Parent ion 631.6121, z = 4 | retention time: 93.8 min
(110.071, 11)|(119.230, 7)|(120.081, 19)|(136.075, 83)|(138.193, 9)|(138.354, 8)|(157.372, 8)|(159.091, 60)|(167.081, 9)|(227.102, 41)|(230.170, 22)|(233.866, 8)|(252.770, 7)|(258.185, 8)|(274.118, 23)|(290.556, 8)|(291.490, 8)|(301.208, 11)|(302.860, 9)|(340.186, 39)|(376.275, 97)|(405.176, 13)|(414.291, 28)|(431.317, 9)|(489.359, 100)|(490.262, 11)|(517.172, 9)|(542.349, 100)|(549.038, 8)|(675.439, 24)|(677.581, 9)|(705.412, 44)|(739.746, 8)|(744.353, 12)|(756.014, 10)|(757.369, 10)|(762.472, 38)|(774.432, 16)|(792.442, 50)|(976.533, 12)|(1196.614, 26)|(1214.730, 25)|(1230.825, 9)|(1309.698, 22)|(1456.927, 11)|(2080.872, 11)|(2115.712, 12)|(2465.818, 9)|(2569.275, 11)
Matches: {"(tmt)-ALQYSPSYGIPELLSWLK(tmt)": 0.99}
Mods: a TMT 6/10/11-plex tag on the N-terminus and a TMT 6/10/11-plex tag on K18 | Calculated monoisotopic mass: 2522.4190 Da | Precursor mass error: +0.1 ppm | Protein match: Kynurenine/alpha-aminoadipate aminotransferase, mitochondrial (Aadat, Q9WVM8) | Residues: 71-88
Marked peaks:
(110.071, 11) <none>|(119.230, 7) <none>|(120.081, 19) <none>|(136.075, 83) <imm. Y>|(138.193, 9) <none>|(138.354, 8) <none>|(157.372, 8) <none>|(159.091, 60) <imm. W>|(167.081, 9) <none>|(227.102, 41) <internal PE>|(230.170, 22) <cleaved tag>|(233.866, 8) <none>|(252.770, 7) <none>|(258.185, 8) <none>|(274.118, 23) <internal SW>|(290.556, 8) <none>|(291.490, 8) <none>|(301.208, 11) <b1>|(302.860, 9) <none>|(340.186, 39) <internal IPE>|(376.275, 97) <y1>|(405.176, 13) <internal PSYG>|(414.291, 28) <b2>|(431.317, 9) <none>|(489.359, 100) <y2>|(490.262, 11) <none>|(517.172, 9) <none>|(542.349, 100) <b3>|(549.038, 8) <none>|(675.439, 24) <y3>|(677.581, 9) <none>|(705.412, 44) <b4>|(739.746, 8) <none>|(744.353, 12) <none>|(756.014, 10) <none>|(757.369, 10) <none>|(762.472, 38) <y4>|(774.432, 16) <b5-H2O>|(792.442, 50) <b5>|(976.533, 12) <b7>|(1196.614, 26) <b9>|(1214.730, 25) <y8>|(1230.825, 9) <none>|(1309.698, 22) <b10>|(1456.927, 11) <none>|(2080.872, 11) <none>|(2115.712, 12) <none>|(2465.818, 9) <none>|(2569.275, 11) <none>

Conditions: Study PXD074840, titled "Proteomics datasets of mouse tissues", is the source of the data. organism=Mus musculus. Sample details: strain: C57BL/6N; sex: male and female mixed in TMT set. The digestion used trypsin. Data were collected with HCD fragmentation on Orbitrap Exploris 240.